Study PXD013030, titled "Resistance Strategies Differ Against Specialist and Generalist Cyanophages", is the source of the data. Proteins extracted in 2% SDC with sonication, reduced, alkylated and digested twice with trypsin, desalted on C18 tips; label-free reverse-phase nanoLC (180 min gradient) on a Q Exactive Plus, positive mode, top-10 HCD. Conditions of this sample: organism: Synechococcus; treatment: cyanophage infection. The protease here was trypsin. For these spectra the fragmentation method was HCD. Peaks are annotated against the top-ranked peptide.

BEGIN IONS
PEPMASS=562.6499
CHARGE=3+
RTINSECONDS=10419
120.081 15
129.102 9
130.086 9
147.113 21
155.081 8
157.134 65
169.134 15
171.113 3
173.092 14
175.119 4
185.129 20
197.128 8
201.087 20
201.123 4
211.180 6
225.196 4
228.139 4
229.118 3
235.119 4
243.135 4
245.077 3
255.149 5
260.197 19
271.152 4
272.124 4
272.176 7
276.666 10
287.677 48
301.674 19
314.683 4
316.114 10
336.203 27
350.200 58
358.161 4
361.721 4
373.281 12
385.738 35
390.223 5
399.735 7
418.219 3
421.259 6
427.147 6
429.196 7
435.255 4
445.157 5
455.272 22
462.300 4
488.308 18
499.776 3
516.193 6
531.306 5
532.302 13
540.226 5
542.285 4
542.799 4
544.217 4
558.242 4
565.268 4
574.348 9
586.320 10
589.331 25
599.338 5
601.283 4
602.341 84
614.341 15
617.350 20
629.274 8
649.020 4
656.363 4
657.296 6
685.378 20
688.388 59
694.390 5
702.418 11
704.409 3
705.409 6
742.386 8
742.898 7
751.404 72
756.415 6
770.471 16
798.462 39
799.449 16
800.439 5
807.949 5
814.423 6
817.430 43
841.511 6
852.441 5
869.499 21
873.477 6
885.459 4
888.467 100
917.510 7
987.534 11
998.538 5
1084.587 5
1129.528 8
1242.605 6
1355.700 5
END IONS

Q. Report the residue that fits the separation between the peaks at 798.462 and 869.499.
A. It works out to 71.037, which fits alanine (A) (residue mass 71.037).

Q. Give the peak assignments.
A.
mz,ion
147.113,y1 +K
260.197,y2 +L
373.281,y3 +L
488.308,y4 +D
617.350,y5 +E
688.388,y6 +A
817.430,y7 +E
888.467,y8 +A
987.534,y9 +V
1084.587,y10 +P
542.799,y10²⁺
751.404,y13²⁺ +NRF
807.949,y14²⁺ +I
185.129,b2 +AI
455.272,b4 +NR
228.139,b4²⁺
602.341,b5 +F
301.674,b5²⁺
350.200,b6²⁺ +P
798.462,b7 +V
399.735,b7²⁺
869.499,b8 +A
435.255,b8²⁺
998.538,b9 +E
499.776,b9²⁺
129.102,y1-H2O
130.086,y1-NH3
599.338,y5-H2O
685.378,y12-H2O²⁺
742.898,y13-NH3²⁺
157.134,a2
574.348,a5
770.471,a7
169.134,PV-CO internal
171.113,VA internal
173.092,AE-CO internal
197.128,PV internal
201.087,AE internal
201.123,DL-CO internal
229.118,DL internal
245.077,ED internal
271.152,NR internal
272.124,AEA internal
316.114,AED internal
358.161,EDL internal
418.219,NRF internal
429.196,AEDL internal
445.157,EAED internal
531.306,INRF internal
120.081,imm F

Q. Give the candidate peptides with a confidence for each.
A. AINRFPVAEAEDLLK 90%

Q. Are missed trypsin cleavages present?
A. The missed-cleavage count is 1, with no cut after R4.

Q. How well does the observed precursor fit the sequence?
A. Since the calculated m/z is 562.6455, the error works out to +7.7 ppm.

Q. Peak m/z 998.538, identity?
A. The ion observed at m/z 998.538 is b9. It represents the first 9 residues (AINRFPVAE), charge 1+.

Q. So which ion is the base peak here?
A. Ion y8 is the peak at m/z 888.467: the last 8 residues (AEAEDLLK), charge 1+.